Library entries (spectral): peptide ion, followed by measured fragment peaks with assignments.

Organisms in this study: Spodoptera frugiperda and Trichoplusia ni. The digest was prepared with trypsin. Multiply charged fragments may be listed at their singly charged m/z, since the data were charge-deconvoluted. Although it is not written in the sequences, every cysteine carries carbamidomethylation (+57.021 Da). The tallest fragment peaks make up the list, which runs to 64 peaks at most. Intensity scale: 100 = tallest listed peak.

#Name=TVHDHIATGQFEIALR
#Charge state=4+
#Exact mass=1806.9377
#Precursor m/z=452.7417
Mass	Rel. Int. (%)	Annotation
367.234	100
472.324	70	y4
120.081	55	imm F
359.240	44	y3
949.486	30
530.766	20	b10²⁺
601.367	19	y5
175.119	16	y1
590.269	16	b5
774.392	15	b7
173.129	13	a2
583.358	12	y5-H2O
435.296	11
1061.515	11
1060.521	10	b10
457.729	10	b9-H2O²⁺
339.240	9
288.204	9	y2
703.355	9	b6
271.178	8	y2-NH3
675.353	8
183.150	8
211.144	7
438.221	7	b8²⁺
466.736	6	b9²⁺
185.128	4	internal-IA
338.184	4	b3
129.102	4
253.093	4	internal-HD
231.113	3
277.120	3	internal-FE
136.076	3
227.176	3
366.177	3	internal-DHI
788.430	3
375.187	3
748.441	3	y6
1061.538	3
516.769	3
933.463	3	b9+i
322.250	3
158.092	3	y1-NH3
932.463	3	b9
201.123	3	b2
678.429	3
679.445	3
793.428	2
340.186	2
199.181	2
644.437	2
431.214	2
352.684	2
466.241	2
848.435	2
197.128	2
254.152	2
226.593	2
270.182	2
176.103	2
159.076	2	internal-TG
181.112	2
Confidence in the match: 99%

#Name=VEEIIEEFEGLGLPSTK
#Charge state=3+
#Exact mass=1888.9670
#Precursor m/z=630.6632
Mass	Rel. Int. (%)	Annotation
432.246	100	y4
602.352	85	y6
772.456	74	y8
120.081	40	imm F
901.502	23	y9
471.247	22	b4
358.161	22	b3
229.118	21	b2
842.419	15	b7
201.124	14	a2
372.178	13	internal-EEI
277.119	12	internal-EF
243.134	10	internal-EI
715.430	10	y7
600.291	9
713.373	9	b6
584.332	8	b5
485.260	8	internal-EEII
259.092	8	internal-EE
414.235	8	y4-H2O
248.159	8	y2
545.330	7	y5
143.117	6	internal-GL-CO
729.332	6
215.139	6	internal-EI-CO
614.306	6
1048.577	6	y10
443.252	6	a4
1177.615	5	y11
335.193	5	y3
829.418	4
501.224	3
384.149	3
406.161	3	internal-EEF
612.260	3
334.138	3	internal-FEG
883.478	3
989.476	2	b8
487.205	2
249.122	2	internal-EF-CO
230.150	2	y2-H2O
171.112	2	internal-GL
228.135	2	internal-GLG
1049.553	2
438.229	2
339.165	2
342.142	2
274.101	2
402.159	2
616.251	2
268.129	2
499.179	2
282.145	2
231.113	2
372.225	2
345.182	2
1118.527	2	b9
495.252	2
187.071	2	internal-EG
592.237	2
464.009	2
315.932	2
304.152	2
197.127	2
Confidence in the match: 99%

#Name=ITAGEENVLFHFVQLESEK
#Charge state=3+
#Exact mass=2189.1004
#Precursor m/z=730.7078
Mass	Rel. Int. (%)	Annotation
1116.562	100	y9
1976.998	84
1376.722	78	y11
1263.642	73	y10
187.144	72	a2
979.504	69	y8
1904.928	49	y16
988.493	44	y17²⁺
197.129	43	b2-H2O
1039.020	37	y18²⁺
363.189	36	y3
513.268	32
371.193	28	internal-QLE
859.940	24	y14²⁺
1589.828	23	y13
492.229	19	y4
215.139	18	b2
605.321	17	y5
289.188	15
360.224	14
147.113	14	y1
489.266	13
832.438	13	y7
142.122	13
442.226	13
703.336	13
129.103	12	y1-H2O
953.985	11
1296.226	11
343.162	11	internal-ENV
459.195	10
567.445	10
242.150	10	internal-QL
225.227	9
170.968	9
249.024	9
175.893	9
268.164	9	b3-H2O
120.081	8	imm F
152.107	8
173.092	7	y3-H2O²⁺
163.476	7
124.380	6
133.003	6
Confidence in the match: 99%

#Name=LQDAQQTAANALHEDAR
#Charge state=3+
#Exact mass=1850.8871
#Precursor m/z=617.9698
Mass	Rel. Int. (%)	Annotation
1067.527	100	y10
1168.568	92	y11
627.285	88	y5
246.156	88	y2
996.487	81	y9
1610.757	73	y15
925.449	70	y8
1296.623	63	y12
1279.610	54
242.150	51	b2
131.118	47
1478.720	43
1168.577	37
357.177	35	b3
1495.732	33	y14
811.409	31	y7
704.335	31	y13-NH3²⁺
490.226	31	y4
225.124	26	b2-NH3
1720.807	26	y16-H2O
315.131	24	internal-QDA
797.370	18	y15-NH3²⁺
244.093	17	internal-QD
741.368	16
703.845	16	y13-H2O²⁺
861.898	15
187.071	14	internal-DA
257.124	13	internal-QQ
695.338	13
361.183	13	y3
498.749	12	y9²⁺
861.417	12
208.097	11
631.298	11
695.831	11
1279.599	11	y12-NH3
200.102	11	internal-AQ
175.119	9	y1
443.189	9	internal-QDAQ
340.155	9
314.146	9	y5²⁺
1816.869	9
412.186	8
463.228	8	y8²⁺
1365.595	7
668.302	7
712.847	6	y13²⁺
544.241	5
822.384	5
426.162	5
429.209	5	internal-AQQT
129.102	5
796.886	5
332.157	5
526.227	4
204.098	4
230.113	4	internal-QT
212.104	4	internal-QT-H2O
297.120	4
871.390	4
540.247	4
341.144	4
923.425	4
696.323	4
Confidence in the match: 99%